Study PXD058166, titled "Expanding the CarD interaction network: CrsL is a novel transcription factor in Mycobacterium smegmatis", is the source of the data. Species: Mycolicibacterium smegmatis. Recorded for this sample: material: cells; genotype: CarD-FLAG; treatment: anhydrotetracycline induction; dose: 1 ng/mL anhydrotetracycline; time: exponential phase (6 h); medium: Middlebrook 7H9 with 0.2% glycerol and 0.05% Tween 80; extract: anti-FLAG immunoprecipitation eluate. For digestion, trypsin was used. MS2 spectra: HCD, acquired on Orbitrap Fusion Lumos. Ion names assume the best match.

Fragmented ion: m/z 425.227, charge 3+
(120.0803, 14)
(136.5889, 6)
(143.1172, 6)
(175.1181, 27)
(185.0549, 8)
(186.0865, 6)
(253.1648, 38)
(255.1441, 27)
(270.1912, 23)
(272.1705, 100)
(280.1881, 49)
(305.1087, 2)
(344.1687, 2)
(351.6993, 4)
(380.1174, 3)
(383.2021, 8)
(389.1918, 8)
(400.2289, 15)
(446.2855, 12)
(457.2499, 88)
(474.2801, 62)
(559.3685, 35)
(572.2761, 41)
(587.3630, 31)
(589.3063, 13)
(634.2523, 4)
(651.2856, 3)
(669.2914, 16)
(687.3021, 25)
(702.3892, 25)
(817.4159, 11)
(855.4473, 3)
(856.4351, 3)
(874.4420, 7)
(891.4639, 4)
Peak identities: {"120.0803": "immonium F", "175.1181": "y(1)", "351.6993": "b(6)²⁺", "383.2021": "y(3)-NH3", "400.2289": "y(3)", "446.2855": "a(4)", "457.2499": "y(4)", "474.2801": "b(4)", "572.2761": "y(5)", "702.3892": "b(6)", "817.4159": "b(7)", "856.4351": "b(8)-H2O", "874.4420": "b(8)"}
Candidates, best first:
1. FVAREVDGPQR [0.95]
Modified residues: none; Molecular formula: C55H88N18O17; Intensity explained: 44%; Backbone bonds with an ion: 5 of 10; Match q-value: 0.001; Protein: Nitroreductase (MSMEG_6325, A0R5V5); Measured neutral mass: 1272.659 Da